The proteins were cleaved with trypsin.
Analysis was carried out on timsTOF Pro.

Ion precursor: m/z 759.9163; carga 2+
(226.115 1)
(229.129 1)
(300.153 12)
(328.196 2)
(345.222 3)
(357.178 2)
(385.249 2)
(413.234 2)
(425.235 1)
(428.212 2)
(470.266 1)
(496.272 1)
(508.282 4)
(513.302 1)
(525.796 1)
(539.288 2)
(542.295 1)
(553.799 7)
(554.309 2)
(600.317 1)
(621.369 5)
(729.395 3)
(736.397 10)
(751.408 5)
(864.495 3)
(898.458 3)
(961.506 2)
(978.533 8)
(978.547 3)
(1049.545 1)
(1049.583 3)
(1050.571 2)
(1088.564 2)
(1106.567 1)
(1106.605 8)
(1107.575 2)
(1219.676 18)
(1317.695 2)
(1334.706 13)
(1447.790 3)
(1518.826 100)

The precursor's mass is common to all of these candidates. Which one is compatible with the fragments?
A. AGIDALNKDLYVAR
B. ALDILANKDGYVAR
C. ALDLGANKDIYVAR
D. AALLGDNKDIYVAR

(C)
For the b and y ions, the match counts are 10 for A, 9 for B, 16 for C and 8 for D.

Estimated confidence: high
Fragment assignments:
229.129	y2-NH3
300.153	b3
328.196	y3-NH3
345.222	y3
357.178	int(DLGA)
413.234	b4
470.266	b5
508.282	y4
553.799	y10^2
621.369	y5
736.397	y6
751.408	p-NH3^2
864.495	y7
898.458	b9
961.506	y8-NH3
978.533	y8
1049.583	y9
1088.564	y10-H2O
1106.605	y10
1219.676	y11
1317.695	y12-NH3
1334.706	y12
1447.790	y13
1518.826	p